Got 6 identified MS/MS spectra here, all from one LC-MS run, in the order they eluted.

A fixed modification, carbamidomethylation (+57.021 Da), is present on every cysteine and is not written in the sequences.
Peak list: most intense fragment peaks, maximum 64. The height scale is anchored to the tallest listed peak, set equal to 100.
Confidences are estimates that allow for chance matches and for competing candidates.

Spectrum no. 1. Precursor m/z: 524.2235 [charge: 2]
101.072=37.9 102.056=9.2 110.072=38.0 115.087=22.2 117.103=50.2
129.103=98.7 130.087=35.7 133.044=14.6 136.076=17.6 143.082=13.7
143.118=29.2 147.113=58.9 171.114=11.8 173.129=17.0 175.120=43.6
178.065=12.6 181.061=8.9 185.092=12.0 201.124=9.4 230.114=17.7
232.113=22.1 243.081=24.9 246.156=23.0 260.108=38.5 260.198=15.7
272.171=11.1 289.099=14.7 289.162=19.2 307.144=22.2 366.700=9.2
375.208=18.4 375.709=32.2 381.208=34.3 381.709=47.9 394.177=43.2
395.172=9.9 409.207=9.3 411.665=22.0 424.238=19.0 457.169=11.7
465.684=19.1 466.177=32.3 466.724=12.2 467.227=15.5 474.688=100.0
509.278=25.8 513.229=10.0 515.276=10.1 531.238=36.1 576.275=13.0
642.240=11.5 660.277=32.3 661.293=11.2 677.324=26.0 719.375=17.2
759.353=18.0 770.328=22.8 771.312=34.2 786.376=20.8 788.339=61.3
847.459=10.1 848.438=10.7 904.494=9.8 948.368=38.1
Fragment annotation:
147.11 → y1 +K
307.14 → y2 +C
394.18 → y3 +S
531.24 → y4 +H
660.28 → y5 +E
788.34 → y6 +Q
948.37 → y7 +C
474.69 → y7^2
260.11 → b2 +VC
129.10 → y1-H2O
130.09 → y1-NH3
513.23 → y4-H2O
770.33 → y6-H2O
771.31 → y6-NH3
465.68 → y7-H2O^2
466.18 → y7-NH3^2
232.11 → a2
289.10 → internal CQ
395.17 → internal QEH
101.07 → Imm-Q
102.06 → Imm-E
110.07 → Imm-H
133.04 → Imm-C(cam)
Proposed peptide: VCQEHSCK
Match confidence: 99%
Calculated monoisotopic mass: 1046.4274 Da
Bonds covered: 7 of 7
Neutral mass: 1046.432 Da
Stretches of unproven order: none

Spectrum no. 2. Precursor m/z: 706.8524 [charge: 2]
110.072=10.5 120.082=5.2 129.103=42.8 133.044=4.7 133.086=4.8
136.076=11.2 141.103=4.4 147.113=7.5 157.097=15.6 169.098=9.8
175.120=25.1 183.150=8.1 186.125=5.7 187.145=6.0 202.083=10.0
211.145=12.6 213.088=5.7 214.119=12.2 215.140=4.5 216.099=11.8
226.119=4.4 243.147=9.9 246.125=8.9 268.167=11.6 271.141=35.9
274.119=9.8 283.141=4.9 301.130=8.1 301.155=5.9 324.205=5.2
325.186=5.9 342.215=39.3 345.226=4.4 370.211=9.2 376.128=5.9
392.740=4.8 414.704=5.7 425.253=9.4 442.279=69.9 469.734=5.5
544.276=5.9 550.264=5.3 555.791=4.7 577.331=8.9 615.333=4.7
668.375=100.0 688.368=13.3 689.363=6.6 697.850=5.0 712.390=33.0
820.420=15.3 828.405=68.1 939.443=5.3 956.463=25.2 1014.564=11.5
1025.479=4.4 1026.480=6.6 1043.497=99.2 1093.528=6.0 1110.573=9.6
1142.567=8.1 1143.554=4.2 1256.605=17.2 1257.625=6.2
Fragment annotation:
175.12 → y1 +R
345.23 → y3 +GL
442.28 → y4 +P
668.38 → y6 +PE
828.41 → y7 +C
414.70 → y7^2
956.46 → y8 +Q
1043.50 → y9 +S
1142.57 → y10 +V
1256.61 → y12 +GG
157.10 → b2 +GV
214.12 → b3 +G
271.14 → b4 +G
370.21 → b5 +V
425.25 → y4-NH3
939.44 → y8-NH3
469.73 → y8-H2O^2
1025.48 → y9-H2O
1026.48 → y9-NH3
129.10 → a2
186.13 → a3
243.15 → a4
342.22 → a5
697.85 → precursor-H2O^2
216.10 → internal SQ
268.17 → internal PGL
376.13 → internal SQC
133.04 → Imm-C(cam)
Proposed peptide: GVGGVSQCPEPGLR
Match confidence: 99%
Calculated monoisotopic mass: 1411.6878 Da
Bonds covered: 10 of 13
Neutral mass: 1411.690 Da
Stretches of unproven order: G1-V2, P9-E10, G12-L13

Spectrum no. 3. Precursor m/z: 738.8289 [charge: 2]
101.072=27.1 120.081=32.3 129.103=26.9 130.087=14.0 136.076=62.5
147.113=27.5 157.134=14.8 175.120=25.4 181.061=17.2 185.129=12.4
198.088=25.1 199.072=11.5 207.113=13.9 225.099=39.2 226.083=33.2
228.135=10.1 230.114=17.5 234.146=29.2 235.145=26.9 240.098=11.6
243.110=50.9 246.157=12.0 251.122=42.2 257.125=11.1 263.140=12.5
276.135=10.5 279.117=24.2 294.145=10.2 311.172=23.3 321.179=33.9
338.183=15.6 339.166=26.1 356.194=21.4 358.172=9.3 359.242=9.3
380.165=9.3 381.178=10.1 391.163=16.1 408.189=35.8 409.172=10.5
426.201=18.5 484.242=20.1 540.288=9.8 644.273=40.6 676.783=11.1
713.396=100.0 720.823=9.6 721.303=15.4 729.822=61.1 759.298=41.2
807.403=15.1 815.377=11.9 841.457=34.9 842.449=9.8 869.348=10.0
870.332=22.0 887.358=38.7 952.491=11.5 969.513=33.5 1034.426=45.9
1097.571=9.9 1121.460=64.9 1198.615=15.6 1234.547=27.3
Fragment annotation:
147.11 → y1 +K
234.15 → y2 +S
321.18 → y3 +S
484.24 → y4 +Y
644.27 → y5 +C
759.30 → y6 +D
887.36 → y7 +Q
1034.43 → y8 +F
1121.46 → y9 +S
1234.55 → y10 +L
243.11 → b2 +QN
356.19 → b3 +L
129.10 → y1-H2O
130.09 → y1-NH3
869.35 → y7-H2O
870.33 → y7-NH3
225.10 → b2-H2O
226.08 → b2-NH3
338.18 → b3-H2O
339.17 → b3-NH3
426.20 → b4-NH3
815.38 → b7-H2O
101.07 → a1
729.82 → precursor-H2O^2
228.14 → internal NL
276.14 → internal FQ
391.16 → internal FQD
120.08 → Imm-F
136.08 → Imm-Y
Proposed peptide: QNLSFQDCYSSK
Match confidence: 99%
Calculated monoisotopic mass: 1475.6351 Da
Bonds covered: 10 of 11
Neutral mass: 1475.643 Da
Stretches of unproven order: Q1-N2

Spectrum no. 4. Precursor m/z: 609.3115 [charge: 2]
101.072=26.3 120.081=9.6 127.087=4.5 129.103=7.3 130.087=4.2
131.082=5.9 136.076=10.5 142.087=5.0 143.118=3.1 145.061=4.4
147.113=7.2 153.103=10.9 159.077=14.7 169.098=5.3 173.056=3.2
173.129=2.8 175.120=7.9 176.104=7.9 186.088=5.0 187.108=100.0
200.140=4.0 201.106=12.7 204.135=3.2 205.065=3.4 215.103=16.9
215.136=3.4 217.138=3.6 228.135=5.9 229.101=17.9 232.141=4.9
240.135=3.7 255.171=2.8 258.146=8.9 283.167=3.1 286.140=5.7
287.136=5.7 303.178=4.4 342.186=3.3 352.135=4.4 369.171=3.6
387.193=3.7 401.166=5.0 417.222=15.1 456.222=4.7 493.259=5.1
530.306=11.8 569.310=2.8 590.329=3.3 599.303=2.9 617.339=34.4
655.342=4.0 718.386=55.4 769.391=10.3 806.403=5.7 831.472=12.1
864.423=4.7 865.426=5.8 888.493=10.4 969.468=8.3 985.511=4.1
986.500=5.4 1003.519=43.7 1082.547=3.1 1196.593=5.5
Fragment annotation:
175.12 → y1 +R
232.14 → y2 +G
303.18 → y3 +A
417.22 → y4 +N
530.31 → y5 +I
617.34 → y6 +S
718.39 → y7 +T
831.47 → y8 +L
888.49 → y9 +G
1003.52 → y10 +D
215.10 → b2 +DV
985.51 → y10-H2O
986.50 → y10-NH3
493.26 → y10-H2O^2
187.11 → a2
145.06 → internal DG-CO
173.06 → internal DG
186.09 → internal NA
200.14 → internal IN-CO
228.14 → internal IN
286.14 → internal DGL
Proposed peptide: DVDGLTSINAGR
Match confidence: 99%
Calculated monoisotopic mass: 1216.6048 Da
Bonds covered: 10 of 11
Neutral mass: 1216.608 Da
Stretches of unproven order: D1-V2

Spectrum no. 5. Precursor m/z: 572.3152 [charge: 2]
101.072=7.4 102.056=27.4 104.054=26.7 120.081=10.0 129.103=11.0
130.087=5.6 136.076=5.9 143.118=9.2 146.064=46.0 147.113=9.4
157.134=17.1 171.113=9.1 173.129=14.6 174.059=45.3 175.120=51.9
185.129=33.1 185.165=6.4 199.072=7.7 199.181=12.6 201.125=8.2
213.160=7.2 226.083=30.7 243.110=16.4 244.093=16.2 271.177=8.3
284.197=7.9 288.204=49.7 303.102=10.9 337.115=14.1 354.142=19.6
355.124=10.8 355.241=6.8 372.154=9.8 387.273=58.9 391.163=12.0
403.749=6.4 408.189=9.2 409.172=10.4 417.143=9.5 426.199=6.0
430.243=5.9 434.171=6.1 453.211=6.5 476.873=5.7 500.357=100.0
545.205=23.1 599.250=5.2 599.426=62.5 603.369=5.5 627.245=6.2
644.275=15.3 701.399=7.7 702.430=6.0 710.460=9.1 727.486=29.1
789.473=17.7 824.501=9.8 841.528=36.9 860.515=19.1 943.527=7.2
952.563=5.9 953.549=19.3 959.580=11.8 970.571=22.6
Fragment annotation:
175.12 → y1 +R
288.20 → y2 +I
387.27 → y3 +V
500.36 → y4 +L
599.43 → y5 +V
727.49 → y6 +Q
841.53 → y7 +N
970.57 → y8 +E
174.06 → b1 +(ac)-M
303.10 → b2 +E
417.14 → b3 +N
545.21 → b4 +Q
644.28 → b5 +V
271.18 → y2-NH3
710.46 → y6-NH3
824.50 → y7-NH3
952.56 → y8-H2O
953.55 → y8-NH3
627.25 → b5-NH3
146.06 → a1
185.17 → internal VL-CO
213.16 → internal VL
226.08 → internal EN-H2O
243.11 → internal NQ
244.09 → internal EN
354.14 → internal ENQ-H2O
372.15 → internal ENQ
101.07 → Imm-Q
102.06 → Imm-E
104.05 → Imm-M
Proposed peptide: (ac)-MENQVLVIR
Match confidence: 99%
Calculated monoisotopic mass: 1142.6118 Da
Bonds covered: 8 of 8
Neutral mass: 1142.616 Da
Stretches of unproven order: none

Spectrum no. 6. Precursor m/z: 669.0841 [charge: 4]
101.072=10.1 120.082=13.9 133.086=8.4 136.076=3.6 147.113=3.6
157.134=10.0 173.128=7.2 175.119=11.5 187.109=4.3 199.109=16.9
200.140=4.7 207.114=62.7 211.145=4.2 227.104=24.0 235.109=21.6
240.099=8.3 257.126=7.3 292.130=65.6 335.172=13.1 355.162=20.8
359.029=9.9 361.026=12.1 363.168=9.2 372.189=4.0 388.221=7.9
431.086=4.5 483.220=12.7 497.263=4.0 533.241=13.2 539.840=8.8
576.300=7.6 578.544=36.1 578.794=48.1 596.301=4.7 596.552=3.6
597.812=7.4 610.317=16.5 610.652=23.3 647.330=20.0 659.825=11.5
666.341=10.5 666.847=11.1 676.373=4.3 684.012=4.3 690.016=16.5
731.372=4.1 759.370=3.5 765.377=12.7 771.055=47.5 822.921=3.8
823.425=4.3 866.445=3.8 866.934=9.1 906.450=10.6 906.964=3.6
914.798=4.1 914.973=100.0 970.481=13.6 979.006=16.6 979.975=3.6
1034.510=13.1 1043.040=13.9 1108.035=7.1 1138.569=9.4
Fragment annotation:
175.12 → y1 +R
866.45 → y7
597.81 → y10^2 +SIQ
666.34 → y11^2 +H
822.92 → y14^2 +ALE
914.97 → y16^2 +PS
610.32 → y16^3
979.01 → y17^2 +Q
1043.04 → y18^2 +Q
771.06 → y20^3 +PE
596.30 → y21^4 +A
235.11 → b2 +SF
292.13 → b3 +G
363.17 → b4 +A
906.45 → y16-NH3^2
970.48 → y17-NH3^2
1034.51 → y18-NH3^2
207.11 → a2
335.17 → a4
199.11 → internal PE-CO
227.10 → internal PE
257.13 → internal QQ
355.16 → internal PEQ
483.22 → internal PEQQ
101.07 → Imm-Q
120.08 → Imm-F
136.08 → Imm-Y
596.55 → y21^4 isotope
610.65 → y16^3 isotope
666.85 → y11^2 isotope
823.43 → y14^2 isotope
Proposed peptide: SFGAPEQQPSALEHSIQYSGEVRR
Match confidence: 90%
Calculated monoisotopic mass: 2672.2943 Da
Bonds covered: 11 of 23
Neutral mass: 2672.307 Da
Stretches of unproven order: S1-F2, P5-E6, P9-S10, A11-E13, S15-Q17, Y18-R23

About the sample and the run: Taxonomy: Homo sapiens. Sample conditions: material: colorectal tissue, microdissected cells (FFPE); clinical group: adenoma. Ion dissociation was performed by HCD.